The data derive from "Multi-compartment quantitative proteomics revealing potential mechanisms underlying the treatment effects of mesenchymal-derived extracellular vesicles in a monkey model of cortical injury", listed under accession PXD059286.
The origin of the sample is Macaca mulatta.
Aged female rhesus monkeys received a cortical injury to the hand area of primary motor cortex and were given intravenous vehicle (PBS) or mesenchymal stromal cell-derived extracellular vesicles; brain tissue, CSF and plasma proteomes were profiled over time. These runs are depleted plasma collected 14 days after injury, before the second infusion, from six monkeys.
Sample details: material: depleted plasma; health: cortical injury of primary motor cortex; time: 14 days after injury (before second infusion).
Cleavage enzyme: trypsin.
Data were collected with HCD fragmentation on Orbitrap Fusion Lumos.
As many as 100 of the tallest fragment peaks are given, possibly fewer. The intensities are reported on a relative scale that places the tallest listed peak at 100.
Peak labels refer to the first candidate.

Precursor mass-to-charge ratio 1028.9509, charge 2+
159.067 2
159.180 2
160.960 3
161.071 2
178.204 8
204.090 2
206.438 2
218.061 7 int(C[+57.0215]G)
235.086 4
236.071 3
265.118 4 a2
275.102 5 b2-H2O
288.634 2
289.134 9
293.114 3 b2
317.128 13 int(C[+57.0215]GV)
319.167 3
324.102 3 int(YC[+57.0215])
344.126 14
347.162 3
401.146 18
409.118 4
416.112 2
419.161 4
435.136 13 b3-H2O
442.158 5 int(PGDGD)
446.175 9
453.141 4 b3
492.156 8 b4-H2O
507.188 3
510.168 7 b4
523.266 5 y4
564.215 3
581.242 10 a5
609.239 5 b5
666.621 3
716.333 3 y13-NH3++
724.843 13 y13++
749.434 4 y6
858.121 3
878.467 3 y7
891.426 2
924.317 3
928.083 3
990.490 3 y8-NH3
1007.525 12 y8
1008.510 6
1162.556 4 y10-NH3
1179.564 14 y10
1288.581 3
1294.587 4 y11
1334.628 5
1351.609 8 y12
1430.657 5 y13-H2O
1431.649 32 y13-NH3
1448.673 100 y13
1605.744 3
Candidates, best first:
- EYC[+57.0215]GVPGDGDEELLRFSN (prob. 0.99)
Mods: carbamidomethylation on C3 | Precursor mass error: +1.4 ppm | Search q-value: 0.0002 | Measured neutral mass: 2055.887 Da